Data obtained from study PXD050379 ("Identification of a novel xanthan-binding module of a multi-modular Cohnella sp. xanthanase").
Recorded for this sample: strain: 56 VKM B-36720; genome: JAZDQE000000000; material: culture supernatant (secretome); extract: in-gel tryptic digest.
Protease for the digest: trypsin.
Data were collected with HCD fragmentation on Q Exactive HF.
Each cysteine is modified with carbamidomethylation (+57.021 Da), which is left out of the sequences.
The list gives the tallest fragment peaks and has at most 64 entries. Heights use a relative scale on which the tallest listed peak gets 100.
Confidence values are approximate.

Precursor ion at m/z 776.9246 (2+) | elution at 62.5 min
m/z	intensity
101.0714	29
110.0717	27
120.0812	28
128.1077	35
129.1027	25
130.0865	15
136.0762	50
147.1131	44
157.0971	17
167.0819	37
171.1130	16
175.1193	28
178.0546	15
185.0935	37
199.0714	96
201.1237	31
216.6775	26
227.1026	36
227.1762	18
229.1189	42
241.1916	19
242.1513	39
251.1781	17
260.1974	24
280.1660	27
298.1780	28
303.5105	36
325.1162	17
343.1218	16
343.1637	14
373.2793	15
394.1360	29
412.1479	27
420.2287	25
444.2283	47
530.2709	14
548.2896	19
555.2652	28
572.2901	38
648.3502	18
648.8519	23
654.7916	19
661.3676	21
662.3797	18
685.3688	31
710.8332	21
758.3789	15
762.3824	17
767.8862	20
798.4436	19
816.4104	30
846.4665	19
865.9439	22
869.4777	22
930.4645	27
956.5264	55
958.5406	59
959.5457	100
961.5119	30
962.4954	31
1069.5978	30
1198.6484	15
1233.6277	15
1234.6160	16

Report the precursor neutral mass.
Subtract 1.00728 from the m/z and multiply the result by 2: 1551.835 Da.

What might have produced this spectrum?
LGSPELSAYLLSFR
Match probability: 99%
Not ruled out: none

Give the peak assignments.
m/z 120.0812: imm F
m/z 136.0762: imm Y
m/z 171.1130: b2
m/z 175.1193: y1
m/z 648.3502: y11^2+
m/z 648.8519: y11^2+ iso1
m/z 798.4436: y6
m/z 869.4777: y7
m/z 956.5264: y8
m/z 1069.5978: y9
m/z 1198.6484: y10

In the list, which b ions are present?
b2.